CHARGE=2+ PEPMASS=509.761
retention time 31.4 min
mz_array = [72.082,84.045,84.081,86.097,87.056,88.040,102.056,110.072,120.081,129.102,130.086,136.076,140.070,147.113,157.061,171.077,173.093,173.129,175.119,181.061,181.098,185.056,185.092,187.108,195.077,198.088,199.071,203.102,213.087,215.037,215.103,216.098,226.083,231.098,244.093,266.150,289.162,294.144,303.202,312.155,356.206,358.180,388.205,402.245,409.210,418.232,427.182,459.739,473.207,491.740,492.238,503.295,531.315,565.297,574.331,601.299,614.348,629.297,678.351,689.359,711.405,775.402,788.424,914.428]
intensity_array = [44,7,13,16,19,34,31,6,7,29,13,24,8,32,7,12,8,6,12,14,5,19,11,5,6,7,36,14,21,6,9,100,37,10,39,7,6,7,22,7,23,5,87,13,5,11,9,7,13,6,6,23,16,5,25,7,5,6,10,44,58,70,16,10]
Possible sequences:
  ETVDATLNR, almost certain
Calculated mass: 1017.5091 Da; Explained intensity: 29%; Bond coverage: 7 of 8; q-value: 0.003; Organism: Ectocarpus siliculosus; Order not shown by the fragments: E1-T2
What each peak is: 175.119: y_1, 289.162: y_2, 402.245: y_3, 503.295: y_4, 574.331: y_5, 689.359: y_6, 788.424: y_7, 231.098: b_2, 213.087: b_2-H2O, 312.155: b_3-H2O, 427.182: b_4-H2O, 102.056: a_1, 203.102: a_2, 72.082: immonium V, 84.045: immonium E-H2O, 86.097: immonium L/I, 87.056: immonium N, 88.040: immonium D
Likely co-fragmented peptide: NEPM[Oxidation]IDGVK (2+, m/z 509.75): 147.113: y_1, 244.093: b_2, 303.202: y_3, 418.232: y_4, 531.315: y_5, 678.351: y_6, 775.402: y_7

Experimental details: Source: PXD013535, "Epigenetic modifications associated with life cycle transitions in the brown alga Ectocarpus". Sample source (organism): Ectocarpus siliculosus. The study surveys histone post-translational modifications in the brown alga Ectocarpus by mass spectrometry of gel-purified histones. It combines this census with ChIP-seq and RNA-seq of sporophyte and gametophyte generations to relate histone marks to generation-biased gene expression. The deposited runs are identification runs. Conditions of this sample: strain: Ec32; material: histones from isolated nuclei; extract: acid-extracted histones, SDS-PAGE gel band, protease digest. Protease: trypsin. Mass spectrometer Q Exactive HF-X, fragmentation HCD.